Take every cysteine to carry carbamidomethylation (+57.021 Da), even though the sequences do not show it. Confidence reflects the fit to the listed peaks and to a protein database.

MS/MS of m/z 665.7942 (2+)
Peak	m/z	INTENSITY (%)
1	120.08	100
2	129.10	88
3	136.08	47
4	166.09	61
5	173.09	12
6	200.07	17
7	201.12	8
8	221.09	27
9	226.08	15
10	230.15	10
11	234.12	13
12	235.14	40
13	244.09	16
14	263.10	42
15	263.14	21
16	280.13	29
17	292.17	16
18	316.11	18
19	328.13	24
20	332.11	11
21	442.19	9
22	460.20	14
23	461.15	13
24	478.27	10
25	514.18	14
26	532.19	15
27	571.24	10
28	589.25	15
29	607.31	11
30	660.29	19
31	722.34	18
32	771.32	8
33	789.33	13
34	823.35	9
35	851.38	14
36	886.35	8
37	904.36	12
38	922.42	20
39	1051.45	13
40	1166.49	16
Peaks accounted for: 166.09 -> y1 +F | 280.13 -> y2 +N | 263.14 -> b2 +VY | 478.27 -> b4 +KS | 607.31 -> b5 +E | 722.34 -> b6 +D | 851.38 -> b7 +E | 922.42 -> b8 +A | 263.10 -> y2-NH3 | 235.14 -> a2 | 226.08 -> int EN-H2O | 244.09 -> int EN | 292.17 -> int YK | 316.11 -> int DEA | 332.11 -> int SED | 460.20 -> int KSED | 461.15 -> int SEDE | 120.08 -> imm F | 136.08 -> imm Y
Top candidate: VYKSEDEAENF
Conf.: 99%
Mass error: +1.0 ppm
Protein: Ethylmalonyl-CoA decarboxylase (C32E8.9, P91130)
Species: Caenorhabditis elegans
Neutral mass: 1329.574 Da
Stretches of unproven order: V1-Y2, K3-S4

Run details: The analysed material came from Caenorhabditis elegans. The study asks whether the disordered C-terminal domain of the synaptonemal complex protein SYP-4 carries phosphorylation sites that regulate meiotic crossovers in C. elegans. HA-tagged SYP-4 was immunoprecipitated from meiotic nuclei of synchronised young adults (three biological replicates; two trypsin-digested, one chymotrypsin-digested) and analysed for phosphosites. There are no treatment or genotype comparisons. Conditions of this sample: strain: syp-4::ha(ie29); gfp::cosa-1(meIs8); genotype: HA-tagged SYP-4, GFP-tagged COSA-1; material: meiotic nuclei from germline; time: young adult (48 hours after L1); medium: peptone-enriched nematode growth medium with E. coli OP50; treatment: bait: anti-HA antibody (SYP-4::HA); extract: anti-HA immunoprecipitation, in-gel digestion. Proteins were proteolysed with chymotrypsin.